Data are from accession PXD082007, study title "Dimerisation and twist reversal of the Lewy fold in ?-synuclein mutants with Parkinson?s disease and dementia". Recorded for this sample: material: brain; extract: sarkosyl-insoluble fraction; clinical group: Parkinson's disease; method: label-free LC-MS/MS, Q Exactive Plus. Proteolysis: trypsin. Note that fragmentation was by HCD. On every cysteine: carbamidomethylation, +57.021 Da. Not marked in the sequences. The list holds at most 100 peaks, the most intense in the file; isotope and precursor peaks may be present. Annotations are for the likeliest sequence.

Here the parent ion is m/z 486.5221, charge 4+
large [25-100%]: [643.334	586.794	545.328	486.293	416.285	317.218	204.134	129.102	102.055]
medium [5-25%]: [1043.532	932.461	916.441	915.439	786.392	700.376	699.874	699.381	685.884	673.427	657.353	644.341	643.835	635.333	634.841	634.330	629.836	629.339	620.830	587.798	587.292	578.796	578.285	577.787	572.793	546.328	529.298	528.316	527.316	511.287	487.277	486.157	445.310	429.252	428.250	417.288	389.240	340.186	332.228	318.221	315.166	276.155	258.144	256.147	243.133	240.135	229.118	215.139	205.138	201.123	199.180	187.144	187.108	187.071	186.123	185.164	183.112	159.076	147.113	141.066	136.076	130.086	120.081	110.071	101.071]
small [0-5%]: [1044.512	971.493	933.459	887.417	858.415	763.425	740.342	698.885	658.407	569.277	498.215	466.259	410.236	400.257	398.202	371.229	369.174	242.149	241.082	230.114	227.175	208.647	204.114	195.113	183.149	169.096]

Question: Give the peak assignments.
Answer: y1+ +K at 147.11 | y2+ +G at 204.13 | y3+ +I at 317.22 | y4+ +V at 416.29 | y4++ at 208.65 | y5+ +E at 545.33 | y6+ +L at 658.41 | b2+ +KG at 186.12 | b3+ +E at 315.17 | b4+ +L at 428.25 | b5+ +T at 529.30 | b6+ +Q at 657.35 | b7+ +E at 786.39 | b8+ +E at 915.44 | b9+ +K at 1043.53 | b10++ +E at 586.79 | b11++ +L at 643.33 | b12++ +L at 699.87 | y1-H2O+ at 129.10 | y1-NH3+ at 130.09 | y2-NH3+ at 187.11 | y5-H2O+ at 527.32 | y12-H2O++ at 698.89 | y12-NH3++ at 699.38 | b2-NH3+ at 169.10 | b4-H2O+ at 410.24 | b5-H2O+ at 511.29 | b5-H2O++ at 256.15 | b10-H2O++ at 577.79 | b11-H2O++ at 634.33 | a4+ at 400.26 | int. GE-CO at 159.08 | int. GE at 187.07 | int. LT-CO at 187.14 | int. LL-CO at 199.18 | int. EV-CO at 201.12 | int. LT at 215.14 | int. LL at 227.18 | int. EV at 229.12 | int. TQ at 230.11 | int. EK-H2O at 240.14 | int. EL at 243.13 | int. EK at 258.14 | int. KEL at 371.23 | immonium Q at 101.07 | immonium E at 102.06 | y2+ 13C at 205.14 | y3+ 13C at 318.22 | y4+ 13C at 417.29 | b4+ 13C at 429.25 | y5-H2O+ 13C at 528.32 | y5+ 13C at 546.33 | b10-H2O++ 13C at 578.29 | b10++ 13C at 587.29 | b10++ 13C2 at 587.80 | b11++ 13C at 643.84 | b11++ 13C2 at 644.34 | b12++ 13C at 700.38 | b8+ 13C at 916.44

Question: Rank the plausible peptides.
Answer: KGELTQEEKELLEVIGK
Est. probability: 99%

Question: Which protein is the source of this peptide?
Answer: Ankyrin repeat and MYND domain-containing protein 2 (ANKMY2, Q8IV38), residues 6 to 22.

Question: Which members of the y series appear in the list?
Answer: y1, y2, y3, y4, y5 and y6.

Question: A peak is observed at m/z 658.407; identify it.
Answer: Peak m/z 658.407 -> y6+: the last 6 residues (LEVIGK), charge 1+.